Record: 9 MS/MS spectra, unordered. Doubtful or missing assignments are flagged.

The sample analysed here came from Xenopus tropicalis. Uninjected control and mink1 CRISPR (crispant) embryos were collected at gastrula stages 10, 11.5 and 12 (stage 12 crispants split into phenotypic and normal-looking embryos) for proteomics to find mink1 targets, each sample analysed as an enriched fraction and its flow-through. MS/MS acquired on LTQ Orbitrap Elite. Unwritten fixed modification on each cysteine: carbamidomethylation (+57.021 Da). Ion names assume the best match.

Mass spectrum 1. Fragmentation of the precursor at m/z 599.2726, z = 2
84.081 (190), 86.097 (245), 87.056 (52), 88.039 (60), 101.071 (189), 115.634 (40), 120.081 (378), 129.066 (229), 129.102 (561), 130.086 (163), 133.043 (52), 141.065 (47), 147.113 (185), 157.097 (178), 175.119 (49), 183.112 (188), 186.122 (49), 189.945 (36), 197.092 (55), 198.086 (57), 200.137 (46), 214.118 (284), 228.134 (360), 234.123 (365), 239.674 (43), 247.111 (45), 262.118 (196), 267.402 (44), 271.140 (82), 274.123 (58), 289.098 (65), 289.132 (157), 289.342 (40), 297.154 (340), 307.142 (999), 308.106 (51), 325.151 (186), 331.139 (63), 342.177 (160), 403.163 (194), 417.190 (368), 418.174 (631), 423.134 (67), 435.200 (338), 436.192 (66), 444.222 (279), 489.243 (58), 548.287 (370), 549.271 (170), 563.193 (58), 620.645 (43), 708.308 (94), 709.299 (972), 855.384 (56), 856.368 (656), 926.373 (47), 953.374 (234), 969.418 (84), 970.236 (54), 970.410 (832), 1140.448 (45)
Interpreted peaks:
* 147.11 = y1+ +K
* 307.14 = y2+ +C
* 549.27 = y4+ +IQ(deam)
* 709.30 = y5+ +C
* 856.37 = y6+ +F
* 970.41 = y7+ +N
* 129.07 = b2+ +AG
* 228.13 = b3+ +V
* 342.18 = b4+ +N
* 489.24 = b5+ +F
* 129.10 = y1-H2O+
* 130.09 = y1-NH3+
* 289.13 = y2-H2O+
* 418.17 = y3-H2O+
* 325.15 = b4-NH3+
* 101.07 = a2+
* 200.14 = a3+
* 157.10 = int GV
* 186.12 = int VN-CO
* 214.12 = int VN
* 234.12 = int NF-CO
* 262.12 = int NF
* 271.14 = int GVN
* 274.12 = int CI
* 308.11 = int FC
* 403.16 = int CIQ(deam)
* 563.19 = int CIQ(deam)C
* 84.08 = immonium K-NH3
* 86.10 = immonium L/I
* 87.06 = immonium N
* 120.08 = immonium F
* 133.04 = immonium C(cam)
Best hit: AGVNFCIQ(deam)CK [near certain]
Elemental formula: C50H80N14O16S2; Theoretical neutral mass: 1196.5318 Da; Share of listed intensity explained: 73%; Measured neutral mass: 1196.531 Da

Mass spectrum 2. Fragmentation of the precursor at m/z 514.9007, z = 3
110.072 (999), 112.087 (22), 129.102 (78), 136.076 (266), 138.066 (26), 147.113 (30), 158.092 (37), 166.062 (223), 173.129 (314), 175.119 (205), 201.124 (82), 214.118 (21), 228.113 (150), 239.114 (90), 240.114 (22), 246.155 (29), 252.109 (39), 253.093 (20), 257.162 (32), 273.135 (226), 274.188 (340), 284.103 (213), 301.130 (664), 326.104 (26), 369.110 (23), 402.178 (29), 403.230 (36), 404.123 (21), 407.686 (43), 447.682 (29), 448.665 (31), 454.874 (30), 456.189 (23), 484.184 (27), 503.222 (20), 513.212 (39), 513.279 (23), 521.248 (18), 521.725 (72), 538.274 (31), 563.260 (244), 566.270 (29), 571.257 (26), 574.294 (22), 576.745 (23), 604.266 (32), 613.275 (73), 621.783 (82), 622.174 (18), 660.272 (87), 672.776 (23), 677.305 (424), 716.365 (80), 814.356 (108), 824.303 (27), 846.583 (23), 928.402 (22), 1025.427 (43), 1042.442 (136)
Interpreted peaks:
* 175.12 = y1+ +R
* 274.19 = y2+ +V
* 403.23 = y3+ +E
* 563.26 = y4+ +C
* 677.31 = y5+ +N
* 814.36 = y6+ +H
* 407.69 = y6++
* 928.40 = y7+ +N
* 1042.44 = y8+ +N
* 521.73 = y8++
* 571.26 = y9++ +V
* 621.78 = y10++ +T
* 301.13 = b2+ +YH
* 402.18 = b3+ +T
* 158.09 = y1-NH3+
* 257.16 = y2-NH3+
* 660.27 = y5-NH3+
* 456.19 = y7-NH3++
* 1025.43 = y8-NH3+
* 513.21 = y8-NH3++
* 613.28 = y10-NH3++
* 273.14 = a2+
* 173.13 = int TV-CO
* 201.12 = int TV
* 214.12 = int VN
* 239.11 = int HT
* 252.11 = int NH
* 404.12 = int NCE
* 110.07 = immonium H
* 112.09 = immonium R-NH3
* 136.08 = immonium Y
* 240.11 = int HT M+1
Best hit: YHTVNNHNCEVR [near certain]
Elemental formula: C63H95N23O21S; Theoretical neutral mass: 1541.6794 Da; Share of listed intensity explained: 79%; Measured neutral mass: 1541.680 Da

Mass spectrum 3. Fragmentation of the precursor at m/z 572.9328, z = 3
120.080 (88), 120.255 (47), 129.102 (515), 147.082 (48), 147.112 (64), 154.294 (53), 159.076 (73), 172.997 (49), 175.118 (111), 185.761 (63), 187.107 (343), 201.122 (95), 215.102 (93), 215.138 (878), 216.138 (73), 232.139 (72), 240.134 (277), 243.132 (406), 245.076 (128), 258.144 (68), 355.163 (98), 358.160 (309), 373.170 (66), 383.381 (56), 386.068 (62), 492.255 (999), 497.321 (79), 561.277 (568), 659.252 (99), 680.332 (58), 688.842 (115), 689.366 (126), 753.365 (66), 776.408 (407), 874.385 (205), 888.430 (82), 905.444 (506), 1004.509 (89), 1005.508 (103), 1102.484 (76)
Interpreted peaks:
* 175.12 = y1+ +R
* 232.14 = y2+ +G
* 492.26 = y4+ +PY
* 659.25 = y5+ +S(ph)
* 874.39 = y7+ +SK
* 1102.48 = y9+ +VE
* 243.13 = b2+ +IE
* 358.16 = b3+ +N(deam)
* 561.28 = y5-H3PO4+
* 689.37 = y6-H3PO4+
* 776.41 = y7-H3PO4+
* 905.44 = y8-H3PO4+
* 1004.51 = y9-H3PO4+
* 688.84 = y13-H3PO4++
* 753.37 = y14-H3PO4++
* 215.14 = a2+
* 159.08 = int GT
* 187.11 = int N(deam)V-CO
* 201.12 = int TV
* 215.10 = int N(deam)V
* 240.13 = int VGT-H2O
* 245.08 = int EN(deam)
* 258.14 = int VGT
* 373.17 = int N(deam)VGT
* 216.14 = a2+ M+1
* 1005.51 = y9-H3PO4+ M+1
Best hit: IEN(deam)VGTVESKS(ph)PYGR [near certain]
Elemental formula: C70H114N19O29P; Theoretical neutral mass: 1715.7767 Da; Share of listed intensity explained: 82%; Measured neutral mass: 1715.777 Da

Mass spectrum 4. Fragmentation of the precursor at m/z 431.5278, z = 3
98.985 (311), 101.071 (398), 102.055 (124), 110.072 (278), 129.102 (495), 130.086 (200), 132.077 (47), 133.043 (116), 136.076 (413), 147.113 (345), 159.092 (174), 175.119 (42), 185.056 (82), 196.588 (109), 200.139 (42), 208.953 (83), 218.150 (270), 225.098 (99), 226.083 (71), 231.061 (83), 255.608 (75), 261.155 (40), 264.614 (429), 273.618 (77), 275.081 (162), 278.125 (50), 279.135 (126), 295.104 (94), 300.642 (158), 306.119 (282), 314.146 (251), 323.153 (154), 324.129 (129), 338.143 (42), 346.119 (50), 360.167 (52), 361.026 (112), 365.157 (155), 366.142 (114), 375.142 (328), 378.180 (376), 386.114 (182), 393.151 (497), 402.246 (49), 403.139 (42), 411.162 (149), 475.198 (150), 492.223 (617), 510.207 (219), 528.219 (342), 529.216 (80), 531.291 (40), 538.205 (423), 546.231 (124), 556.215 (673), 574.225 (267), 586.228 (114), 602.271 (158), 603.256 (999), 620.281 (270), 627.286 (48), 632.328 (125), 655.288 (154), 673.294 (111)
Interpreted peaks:
* 147.11 = y1+ +K
* 218.15 = y2+ +A
* 378.18 = y3+ +C
* 492.22 = y4+ +N
* 620.28 = y5+ +Q
* 324.13 = b3+ +EGH
* 411.16 = b4+ +S
* 574.23 = b5+ +Y
* 673.29 = b6+ +V
* 129.10 = y1-H2O+
* 130.09 = y1-NH3+
* 200.14 = y2-H2O+
* 360.17 = y3-H2O+
* 475.20 = y4-NH3+
* 603.26 = y5-NH3+
* 306.12 = b3-H2O+
* 393.15 = b4-H2O+
* 556.22 = b5-H2O+
* 655.29 = b6-H2O+
* 529.22 = b9-H2O++
* 102.06 = a1+
* 546.23 = a5+
* 225.10 = int HS
* 275.08 = int NC
* 346.12 = int NCA
* 403.14 = int QNC
* 101.07 = immonium Q
* 110.07 = immonium H
* 133.04 = immonium C(cam)
* 136.08 = immonium Y
Best hit: EGHSYVQNCAK [near certain]
Elemental formula: C53H81N17O19S; Theoretical neutral mass: 1291.5615 Da; Share of listed intensity explained: 62%; Measured neutral mass: 1291.562 Da

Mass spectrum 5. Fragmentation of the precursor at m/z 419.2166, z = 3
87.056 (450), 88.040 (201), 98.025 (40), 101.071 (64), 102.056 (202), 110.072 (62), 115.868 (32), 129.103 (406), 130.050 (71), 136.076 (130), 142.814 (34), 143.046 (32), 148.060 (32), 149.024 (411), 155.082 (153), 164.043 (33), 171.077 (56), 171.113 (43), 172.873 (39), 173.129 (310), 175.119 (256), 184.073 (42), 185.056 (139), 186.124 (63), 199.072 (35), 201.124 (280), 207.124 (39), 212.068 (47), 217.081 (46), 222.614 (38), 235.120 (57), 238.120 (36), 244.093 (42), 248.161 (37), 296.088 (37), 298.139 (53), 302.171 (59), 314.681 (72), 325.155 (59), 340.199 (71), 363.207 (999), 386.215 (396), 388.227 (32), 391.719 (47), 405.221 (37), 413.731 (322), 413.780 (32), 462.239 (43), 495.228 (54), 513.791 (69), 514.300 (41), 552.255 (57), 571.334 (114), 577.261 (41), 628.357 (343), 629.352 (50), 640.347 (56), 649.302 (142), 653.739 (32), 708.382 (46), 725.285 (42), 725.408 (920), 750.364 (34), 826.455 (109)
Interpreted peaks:
* 175.12 = y1+ +R
* 386.22 = y3+ +PN
* 571.33 = y5+ +GK
* 628.36 = y6+ +G
* 314.68 = y6++
* 725.41 = y7+ +P
* 363.21 = y7++
* 826.46 = y8+ +T
* 413.73 = y8++
* 513.79 = y10++ +TV
* 708.38 = y7-NH3+
* 405.22 = y8-NH3++
* 212.07 = b2-H2O+
* 87.06 = a1+
* 155.08 = int PG
* 173.13 = int TV-CO
* 186.12 = int GK
* 199.07 = int N(deam)T-H2O
* 201.12 = int TV
* 217.08 = int N(deam)T
* 302.17 = int TVT
* 340.20 = int KPN
* 514.30 = y10++ M+1
* 629.35 = y6+ M+1
Best hit: NN(deam)TVTPGGKPNR [likely]; else N(deam)NTVTPGGKPNR [long shot]
Too few site-determining ions to place the modification firmly.
Measured neutral mass: 1254.628 Da

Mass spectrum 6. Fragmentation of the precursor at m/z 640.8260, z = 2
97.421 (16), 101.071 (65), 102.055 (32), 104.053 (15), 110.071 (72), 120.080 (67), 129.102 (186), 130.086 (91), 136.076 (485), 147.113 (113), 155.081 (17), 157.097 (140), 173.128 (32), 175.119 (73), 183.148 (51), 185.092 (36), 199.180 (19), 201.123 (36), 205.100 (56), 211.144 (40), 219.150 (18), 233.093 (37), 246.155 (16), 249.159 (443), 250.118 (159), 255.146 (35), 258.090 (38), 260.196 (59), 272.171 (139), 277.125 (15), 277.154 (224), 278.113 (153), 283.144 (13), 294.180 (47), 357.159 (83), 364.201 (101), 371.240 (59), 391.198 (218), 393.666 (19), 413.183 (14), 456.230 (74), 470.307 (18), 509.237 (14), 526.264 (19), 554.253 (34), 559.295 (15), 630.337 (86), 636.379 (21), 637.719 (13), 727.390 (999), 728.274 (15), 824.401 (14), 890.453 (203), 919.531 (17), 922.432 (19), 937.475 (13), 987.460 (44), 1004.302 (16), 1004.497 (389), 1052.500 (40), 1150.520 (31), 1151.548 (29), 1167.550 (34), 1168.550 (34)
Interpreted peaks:
* 175.12 = y1+ +R
* 272.17 = y2+ +P
* 371.24 = y3+ +V
* 470.31 = y4+ +V
* 630.34 = y5+ +C
* 727.39 = y6+ +P
* 364.20 = y6++
* 890.45 = y7+ +Y
* 1004.50 = y8+ +N
* 1167.55 = y9+ +Y
* 277.15 = b2+ +LY
* 391.20 = b3+ +N
* 554.25 = b4+ +Y
* 255.15 = y2-NH3+
* 987.46 = y8-NH3+
* 1150.52 = y9-NH3+
* 249.16 = a2+
* 526.26 = a4+
* 250.12 = int YN-CO
* 258.09 = int PC
* 278.11 = int YN
* 357.16 = int PCV
* 456.23 = int PCVV
* 136.08 = immonium Y
* 1168.55 = y9+ M+1
Best hit: LYNYPCVVPR [near certain]
Elemental formula: C59H89N15O15S; Theoretical neutral mass: 1279.6383 Da; Share of listed intensity explained: 73%; Measured neutral mass: 1279.637 Da

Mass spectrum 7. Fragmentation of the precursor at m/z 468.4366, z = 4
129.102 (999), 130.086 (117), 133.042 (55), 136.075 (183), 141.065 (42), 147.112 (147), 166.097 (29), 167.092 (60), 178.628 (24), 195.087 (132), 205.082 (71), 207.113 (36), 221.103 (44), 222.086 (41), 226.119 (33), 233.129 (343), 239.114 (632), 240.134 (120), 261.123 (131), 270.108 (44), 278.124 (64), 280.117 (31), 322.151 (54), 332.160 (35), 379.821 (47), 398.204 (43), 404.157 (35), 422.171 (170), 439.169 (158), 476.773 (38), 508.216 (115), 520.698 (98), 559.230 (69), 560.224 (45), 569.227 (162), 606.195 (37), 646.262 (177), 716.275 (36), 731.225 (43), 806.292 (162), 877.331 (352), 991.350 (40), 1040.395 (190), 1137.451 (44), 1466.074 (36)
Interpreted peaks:
* 147.11 = y1+ +K
* 422.17 = y3+ +CD
* 559.23 = y4+ +H
* 280.12 = y4++
* 646.26 = y5+ +S
* 806.29 = y6+ +C
* 877.33 = y7+ +A
* 439.17 = y7++
* 1040.40 = y8+ +Y
* 520.70 = y8++
* 1137.45 = y9+ +P
* 569.23 = y9++
* 379.82 = y9+++
* 239.11 = b2+ +TH
* 606.20 = b5+ +T(ph)GE
* 129.10 = y1-H2O+
* 130.09 = y1-NH3+
* 404.16 = y3-H2O+
* 560.22 = y9-H2O++
* 221.10 = b2-H2O+
* 322.15 = b3-H3PO4+
* 508.22 = b5-H3PO4+
* 716.28 = b6-H2O+
* 233.13 = int PY-CO
* 261.12 = int PY
* 332.16 = int PYA
* 133.04 = immonium C(cam)
* 136.08 = immonium Y
Best hit: THT(ph)GEKPYACSHCDK [very likely]
Elemental formula: C73H112N23O29PS2; Theoretical neutral mass: 1869.7175 Da; Share of listed intensity explained: 84%; Measured neutral mass: 1869.717 Da

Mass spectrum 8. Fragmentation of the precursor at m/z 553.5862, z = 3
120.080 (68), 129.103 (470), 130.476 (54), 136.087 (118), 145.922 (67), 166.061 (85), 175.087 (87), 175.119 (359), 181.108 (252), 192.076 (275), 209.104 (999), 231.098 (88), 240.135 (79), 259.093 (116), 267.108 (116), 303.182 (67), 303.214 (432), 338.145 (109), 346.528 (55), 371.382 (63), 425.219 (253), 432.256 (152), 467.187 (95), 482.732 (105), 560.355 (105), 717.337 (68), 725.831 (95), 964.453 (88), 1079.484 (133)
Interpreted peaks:
* 175.12 = y1+ +R
* 303.21 = y2+ +K
* 432.26 = y3+ +E
* 560.36 = y4+ +K
* 425.22 = y6++ +CE
* 964.45 = y7+ +D
* 482.73 = y7++
* 1079.48 = y8+ +D
* 725.83 = y11++ +EEI
* 209.10 = b2+ +AH
* 338.15 = b3+ +E
* 467.19 = b4+ +E
* 181.11 = a2+
* 231.10 = int EE-CO
* 259.09 = int EE
* 267.11 = int HE
Best hit: AHEEIDDCEKEKR [near certain]
Elemental formula: C66H107N21O27S; Theoretical neutral mass: 1657.7366 Da; Share of listed intensity explained: 69%; Measured neutral mass: 1657.737 Da

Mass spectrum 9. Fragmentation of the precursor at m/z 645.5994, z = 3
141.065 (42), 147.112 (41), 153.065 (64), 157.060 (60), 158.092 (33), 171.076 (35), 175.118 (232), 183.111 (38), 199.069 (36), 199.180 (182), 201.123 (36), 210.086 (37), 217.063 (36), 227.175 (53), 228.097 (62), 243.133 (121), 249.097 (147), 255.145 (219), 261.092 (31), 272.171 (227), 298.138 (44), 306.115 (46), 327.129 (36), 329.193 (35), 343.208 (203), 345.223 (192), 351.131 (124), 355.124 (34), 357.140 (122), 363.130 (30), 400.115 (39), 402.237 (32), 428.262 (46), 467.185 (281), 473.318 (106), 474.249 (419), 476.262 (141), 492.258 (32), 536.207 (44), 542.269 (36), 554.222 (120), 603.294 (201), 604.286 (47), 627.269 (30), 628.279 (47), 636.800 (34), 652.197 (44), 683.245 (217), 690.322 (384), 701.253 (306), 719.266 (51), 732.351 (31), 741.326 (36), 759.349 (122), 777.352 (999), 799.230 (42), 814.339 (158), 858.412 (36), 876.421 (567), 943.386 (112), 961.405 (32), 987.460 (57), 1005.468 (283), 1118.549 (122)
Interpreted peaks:
* 175.12 = y1+ +R
* 272.17 = y2+ +P
* 343.21 = y3+ +A
* 474.25 = y4+ +M
* 603.29 = y5+ +E
* 690.32 = y6+ +S
* 777.35 = y7+ +S
* 876.42 = y8+ +V
* 1005.47 = y9+ +E
* 1118.55 = y10+ +I
* 158.09 = y1-NH3+
* 255.15 = y2-NH3+
* 759.35 = y7-H2O+
* 858.41 = y8-H2O+
* 987.46 = y9-H2O+
* 157.06 = b2-H3PO4+
* 228.10 = b3-H3PO4+
* 357.14 = b4-H3PO4+
* 652.20 = b7-H2O+
* 719.27 = b8-H3PO4+
* 799.23 = b8-H2O+
* 243.13 = int IE
* 261.09 = int EM
* 306.12 = int ASM(ox)
* 363.13 = int GASM(ox)
Best hit: SS(ph)AEGASM(ox)IEVSSEMAPR [likely]; else S(ph)SAEGASM(ox)IEVSSEMAPR [long shot]
Too few site-determining ions to place the modification firmly.
Measured neutral mass: 1933.776 Da